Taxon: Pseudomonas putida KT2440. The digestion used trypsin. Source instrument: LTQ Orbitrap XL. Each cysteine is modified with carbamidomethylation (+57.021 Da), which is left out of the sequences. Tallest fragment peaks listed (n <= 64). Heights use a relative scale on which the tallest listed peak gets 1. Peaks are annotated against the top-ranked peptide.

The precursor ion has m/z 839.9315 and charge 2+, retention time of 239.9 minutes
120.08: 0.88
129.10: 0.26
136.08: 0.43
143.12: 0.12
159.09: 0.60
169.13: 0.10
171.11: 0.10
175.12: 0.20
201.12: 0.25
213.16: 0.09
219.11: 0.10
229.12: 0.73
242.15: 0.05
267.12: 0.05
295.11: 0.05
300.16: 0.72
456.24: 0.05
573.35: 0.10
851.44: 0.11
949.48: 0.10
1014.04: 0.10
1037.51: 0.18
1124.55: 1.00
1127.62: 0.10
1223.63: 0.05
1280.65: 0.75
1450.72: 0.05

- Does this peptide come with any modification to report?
  No modifications to list.

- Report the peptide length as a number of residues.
  Peptide length = 14 residues.

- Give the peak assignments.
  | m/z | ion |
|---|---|
| 136.08 | immonium Y |
| 143.12 | int(AV-CO) |
| 159.09 | immonium W |
| 171.11 | int(AV) |
| 175.12 | y1 |
| 201.12 | a2 |
| 213.16 | int(VL) |
| 229.12 | b2 |
| 300.16 | b3 |
| 456.24 | b5 |
| 573.35 | y4 |
| 851.44 | y6 |
| 1037.51 | y7 |
| 1124.55 | y8 |
| 1223.63 | y9 |
| 1280.65 | y10 |
| 1450.72 | y12 |

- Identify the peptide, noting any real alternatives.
  VEAVGVSWYDVLWR
Match probability: 0.99